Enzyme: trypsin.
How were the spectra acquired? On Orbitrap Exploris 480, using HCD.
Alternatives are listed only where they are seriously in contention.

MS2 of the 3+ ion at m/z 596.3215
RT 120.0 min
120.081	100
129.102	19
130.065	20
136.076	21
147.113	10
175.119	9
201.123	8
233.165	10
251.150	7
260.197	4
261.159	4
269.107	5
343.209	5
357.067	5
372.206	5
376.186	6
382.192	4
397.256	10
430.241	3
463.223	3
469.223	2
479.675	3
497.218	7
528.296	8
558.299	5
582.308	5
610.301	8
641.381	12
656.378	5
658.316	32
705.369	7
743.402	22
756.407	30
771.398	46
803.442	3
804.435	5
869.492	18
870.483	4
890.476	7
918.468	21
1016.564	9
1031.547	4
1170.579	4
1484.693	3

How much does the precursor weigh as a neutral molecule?
1785.943 Da, found by subtracting 1.00728 from the m/z and multiplying the difference by 3.

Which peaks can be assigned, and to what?
- y1, 147.113
- y2, 260.197
- y3, 397.256
- y4, 528.296
- y5, 641.381
- y6, 756.407
- y7, 869.492
- y8, 1016.564
- b6, 658.316
- b7, 771.398
- b8, 918.468
- b9, 1031.547
- y1-H2O, 129.102
- a2, 201.123
- a7, 743.402
- a8, 890.476
- int(IF-CO), 233.165
- int(HL), 251.150
- int(IF), 261.159
- int(MH), 269.107
- int(FLD), 376.186
- int(LMH), 382.192
- int(DLMH), 497.218
- immonium F, 120.081

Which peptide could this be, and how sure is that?
DLRDTGIFLDLMHLK
ID confidence: 99%

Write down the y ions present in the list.
y1, y2, y3, y4, y5, y6, y7 and y8.